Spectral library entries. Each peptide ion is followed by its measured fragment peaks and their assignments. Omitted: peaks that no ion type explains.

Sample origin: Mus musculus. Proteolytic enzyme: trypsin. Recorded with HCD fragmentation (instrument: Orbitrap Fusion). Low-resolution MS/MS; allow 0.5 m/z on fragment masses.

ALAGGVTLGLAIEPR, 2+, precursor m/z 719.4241
157.09 575 "a2 or y1-H2O",
175.14 381 "y1",
185.12 613 "b2",
272.17 520 "y2",
441.29 248 "a6",
585.35 314 "y5",
698.44 268 "y6",
755.47 828 "y7",
868.60 554 "y8",
924.72 247 "b11",
969.60 1000 "y9",
970.62 576 "y9 isotope",
1182.69 386 "y12",
1183.66 267 "y12 isotope",
1253.73 338 "y13",
1254.69 301 "y13 isotope"
Conf.: high

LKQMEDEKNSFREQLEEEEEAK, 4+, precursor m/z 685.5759
129.12 1000 "y1-H2O",
147.11 122 "y1",
200.13 74 "y2-H2O",
218.18 235 "y2",
242.22 228 "b2",
370.26 110 "b3",
659.79 222 "y16-H2O 3+",
665.93 305 "y16 3+",
681.50 293 "prec-H2O 4+",
745.39 143 "b6",
747.26 107 "y18 3+",
790.89 266 "y19 3+",
827.55 716 "y20-H2O 3+",
833.66 922 "y20 3+",
869.63 535 "y14 2+",
876.31 328 "y21 3+",
933.78 105 "y15 2+",
998.22 95 "y16 2+",
1003.68 65 "b16 2+",
1055.72 72 "y17 2+",
1068.17 83 "b17 2+",
1120.23 130 "y18 2+",
1132.73 105 "b18 2+"
Conf.: high

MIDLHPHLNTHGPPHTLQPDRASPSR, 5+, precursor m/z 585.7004
175.11 104 "y1",
217.15 454 "a2",
337.11 97 "y6 2+",
360.23 67 "b3",
488.26 122 "y13 3+",
520.44 186 "y14 3+",
539.61 240 "y15 3+",
694.60 220 "y19 3+",
731.66 284 "y13 2+",
740.45 193 "y20 3+",
772.77 1000 "y21 3+",
780.05 248 "y14 2+",
808.69 304 "y15 2+",
877.33 62 "y16 2+",
918.69 66 "y17-H2O 2+",
984.71 69 "y18 2+",
1041.35 76 "y19 2+"
Conf.: high